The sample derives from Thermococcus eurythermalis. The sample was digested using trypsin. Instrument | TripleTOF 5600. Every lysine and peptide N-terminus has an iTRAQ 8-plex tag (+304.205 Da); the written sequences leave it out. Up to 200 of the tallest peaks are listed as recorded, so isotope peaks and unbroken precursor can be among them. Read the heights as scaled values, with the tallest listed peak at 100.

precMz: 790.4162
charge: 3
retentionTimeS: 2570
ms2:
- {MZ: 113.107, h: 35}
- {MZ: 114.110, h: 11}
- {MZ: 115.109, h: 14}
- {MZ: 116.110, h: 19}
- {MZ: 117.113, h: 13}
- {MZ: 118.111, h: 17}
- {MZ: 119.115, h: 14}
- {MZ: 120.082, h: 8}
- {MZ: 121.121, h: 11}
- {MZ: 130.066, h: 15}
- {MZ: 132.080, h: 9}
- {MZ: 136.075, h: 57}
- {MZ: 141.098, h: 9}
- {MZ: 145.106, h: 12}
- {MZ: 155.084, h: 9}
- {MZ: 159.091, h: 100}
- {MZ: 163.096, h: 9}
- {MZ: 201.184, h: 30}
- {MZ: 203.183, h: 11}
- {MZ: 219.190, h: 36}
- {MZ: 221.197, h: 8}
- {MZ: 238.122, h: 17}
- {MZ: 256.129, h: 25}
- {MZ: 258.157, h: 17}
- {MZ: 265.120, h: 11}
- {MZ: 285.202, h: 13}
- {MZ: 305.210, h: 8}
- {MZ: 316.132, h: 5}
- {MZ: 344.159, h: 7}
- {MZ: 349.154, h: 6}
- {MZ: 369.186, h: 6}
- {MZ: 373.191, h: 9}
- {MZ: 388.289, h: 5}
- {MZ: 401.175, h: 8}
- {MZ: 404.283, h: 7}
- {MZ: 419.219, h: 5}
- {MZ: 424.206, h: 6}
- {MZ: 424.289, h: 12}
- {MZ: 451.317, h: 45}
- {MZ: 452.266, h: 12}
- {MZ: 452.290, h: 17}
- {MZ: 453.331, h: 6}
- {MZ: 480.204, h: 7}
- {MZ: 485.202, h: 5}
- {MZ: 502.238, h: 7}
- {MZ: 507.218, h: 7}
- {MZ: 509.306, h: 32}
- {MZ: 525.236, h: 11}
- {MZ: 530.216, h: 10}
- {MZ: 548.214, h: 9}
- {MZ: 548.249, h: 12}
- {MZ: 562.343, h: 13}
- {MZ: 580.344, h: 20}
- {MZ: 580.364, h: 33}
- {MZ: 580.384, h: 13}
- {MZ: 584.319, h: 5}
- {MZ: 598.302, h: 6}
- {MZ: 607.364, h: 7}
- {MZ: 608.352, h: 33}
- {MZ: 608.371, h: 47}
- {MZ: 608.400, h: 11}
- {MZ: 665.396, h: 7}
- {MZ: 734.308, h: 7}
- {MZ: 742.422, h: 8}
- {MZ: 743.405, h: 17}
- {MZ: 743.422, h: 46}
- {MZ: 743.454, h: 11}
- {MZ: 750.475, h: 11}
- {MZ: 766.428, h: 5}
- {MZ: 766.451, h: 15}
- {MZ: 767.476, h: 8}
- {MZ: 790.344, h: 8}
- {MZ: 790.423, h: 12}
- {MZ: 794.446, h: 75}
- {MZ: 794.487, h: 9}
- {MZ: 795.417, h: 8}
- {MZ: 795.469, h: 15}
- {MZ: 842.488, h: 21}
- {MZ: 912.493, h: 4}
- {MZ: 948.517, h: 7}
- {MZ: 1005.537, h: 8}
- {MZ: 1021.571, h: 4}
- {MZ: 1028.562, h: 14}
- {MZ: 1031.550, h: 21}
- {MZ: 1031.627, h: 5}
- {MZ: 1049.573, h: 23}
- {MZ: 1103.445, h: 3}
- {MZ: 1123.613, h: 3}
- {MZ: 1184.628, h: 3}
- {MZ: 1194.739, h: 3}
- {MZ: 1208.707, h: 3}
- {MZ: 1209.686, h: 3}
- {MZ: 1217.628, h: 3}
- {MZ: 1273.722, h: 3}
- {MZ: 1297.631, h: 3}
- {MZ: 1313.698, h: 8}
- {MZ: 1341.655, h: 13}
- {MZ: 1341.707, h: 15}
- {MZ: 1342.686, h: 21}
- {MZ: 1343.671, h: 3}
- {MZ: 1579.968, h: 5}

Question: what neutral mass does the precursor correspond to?
A neutral mass of 2368.227 Da follows from (m/z − 1.00728) × 3.

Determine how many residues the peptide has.
The peptide is 14 residues long.

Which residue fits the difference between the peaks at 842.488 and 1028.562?
The gap equals 186.074 and corresponds to tryptophan (W), which has a residue mass of 186.079.

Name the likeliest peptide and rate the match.
FGVWPGTYEWVYEK
Probability: 99%

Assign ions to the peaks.
113.107 tag reporter
114.110 tag reporter
115.109 tag reporter
116.110 tag reporter
117.113 tag reporter
118.111 tag reporter
119.115 tag reporter
121.121 tag reporter
136.075 immonium Y
159.091 immonium W
256.129 internal-PGT
265.120 internal-TY
305.210 cleaved tag
424.289 a1
451.317 y1
452.290 b1
509.306 b2
562.343 y2-H2O
580.364 y2
580.384 a3
608.371 b3
734.308 internal-PGTYEW
743.422 y3
766.451 a4
794.446 b4
842.488 y4
948.517 b6
1021.571 a7
1028.562 y5
1031.550 b7-H2O
1049.573 b7
1341.655 b9

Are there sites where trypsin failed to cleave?
Zero.

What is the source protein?
4-alpha-glucanotransferase (TEU_02805, A0A097QSC3), residues 216 to 229.